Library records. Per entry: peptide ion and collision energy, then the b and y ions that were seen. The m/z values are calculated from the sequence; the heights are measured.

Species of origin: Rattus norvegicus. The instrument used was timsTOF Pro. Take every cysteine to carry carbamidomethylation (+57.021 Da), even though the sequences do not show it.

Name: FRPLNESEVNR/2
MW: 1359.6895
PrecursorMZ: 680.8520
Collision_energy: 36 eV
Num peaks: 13
304.177 66 b2
388.230 70 y3
604.305 35 y5
628.357 57 b5
733.348 38 y6
757.399 100 b6
844.431 75 b7
847.390 53 y7
960.474 42 y8
973.474 50 b8
1057.527 61 y9
1072.542 32 b9
1186.585 32 b10

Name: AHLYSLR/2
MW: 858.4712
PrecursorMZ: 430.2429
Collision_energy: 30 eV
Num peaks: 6
209.103 27 b2
322.187 29 b3
375.235 30 y3
538.298 81 y4
651.382 100 y5
788.441 12 y6

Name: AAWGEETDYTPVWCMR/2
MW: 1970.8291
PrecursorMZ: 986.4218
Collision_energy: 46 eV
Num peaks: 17
329.161 33 b3
386.182 9 b4
466.190 38 y3
515.225 50 b5
644.267 31 b6
652.269 47 y4
745.315 10 b7
848.391 100 y6
860.342 21 b8
949.438 39 y7
1023.405 4 b9
1112.502 28 y8
1124.453 4 b10
1227.529 15 y9
1328.576 16 y10
1586.661 4 y12
1643.683 27 y13

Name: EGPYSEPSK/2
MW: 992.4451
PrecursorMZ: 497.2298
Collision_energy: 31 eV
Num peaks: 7
331.198 78 y3
460.240 57 y4
547.272 100 y5
663.262 14 b6
710.336 56 y6
807.388 48 y7
864.410 15 y8

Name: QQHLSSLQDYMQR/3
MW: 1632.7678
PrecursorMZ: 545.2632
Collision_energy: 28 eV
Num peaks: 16
420.687 91 y6^2
434.218 47 y3
461.741 72 b8^2
477.229 100 y7^2
507.267 11 b4
594.299 10 b5
597.281 93 y4
666.306 87 b11^2
681.331 30 b6
689.333 55 y11^2
712.308 74 y5
794.416 63 b7
840.367 94 y6
953.451 19 y7
1037.501 26 b9
1200.564 42 b10

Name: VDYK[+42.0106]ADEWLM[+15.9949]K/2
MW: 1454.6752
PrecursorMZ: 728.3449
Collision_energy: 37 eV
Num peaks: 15
215.103 50 b2
294.148 60 y2
378.166 26 b3
407.232 12 y3
548.271 24 b4
593.312 21 y4
619.309 38 b5
722.354 26 y5
734.336 43 b6
837.381 31 y6
863.378 31 b7
908.418 100 y7
1049.457 8 b8
1078.524 24 y8
1241.587 7 y9

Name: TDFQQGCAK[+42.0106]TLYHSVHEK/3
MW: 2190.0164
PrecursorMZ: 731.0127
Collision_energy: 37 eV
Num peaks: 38
217.082 27 b2
276.155 8 y2
364.150 18 b3
368.690 19 y6^2
413.214 28 y3
450.222 19 y7^2
492.209 42 b4
506.764 17 y8^2
512.283 2 y4
557.288 20 y9^2
590.259 8 b10^2
599.315 40 y5
620.267 35 b5
642.341 43 y10^2
677.289 11 b6
677.859 87 y11^2
736.374 39 y6
757.875 33 y12^2
786.385 100 y13^2
796.862 16 b13^2
837.320 10 b7
850.415 61 y14^2
889.912 7 b15^2
899.437 34 y7
908.357 10 b8
914.444 26 y15^2
958.441 16 b16^2
987.978 38 y16^2
1012.521 18 y8
1022.963 16 b17^2
1045.492 14 y17^2
1078.462 8 b9
1113.569 24 y9
1179.510 4 b10
1283.674 9 y10
1292.594 7 b11
1354.711 6 y11
1571.764 5 y13

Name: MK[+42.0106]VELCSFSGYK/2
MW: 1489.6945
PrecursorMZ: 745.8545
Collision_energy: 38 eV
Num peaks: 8
302.153 84 b2
401.222 23 b3
530.264 34 b4
601.298 100 y5
848.361 39 y7
961.445 37 y8
1090.487 76 y9
1189.556 42 y10

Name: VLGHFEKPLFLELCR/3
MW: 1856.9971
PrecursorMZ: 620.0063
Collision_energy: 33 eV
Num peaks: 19
448.234 39 y3
511.295 87 b9^2
524.286 77 y8^2
554.309 70 b5
577.276 54 y4
584.829 72 b10^2
588.334 100 y9^2
641.371 36 b11^2
652.855 48 y10^2
683.351 81 b6
690.360 79 y5
726.389 72 y11^2
811.446 54 b7
823.430 56 y13^2
837.429 99 y6
879.972 26 y14^2
908.499 41 b8
950.513 54 y7
1047.566 82 y8

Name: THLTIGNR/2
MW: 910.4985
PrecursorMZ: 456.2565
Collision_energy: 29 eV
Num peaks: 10
239.114 22 b2
289.162 15 y2
346.183 16 y3
352.198 45 b3
453.246 20 b4
459.267 3 y4
560.315 100 y5
673.399 88 y6
737.394 11 b7
810.458 12 y7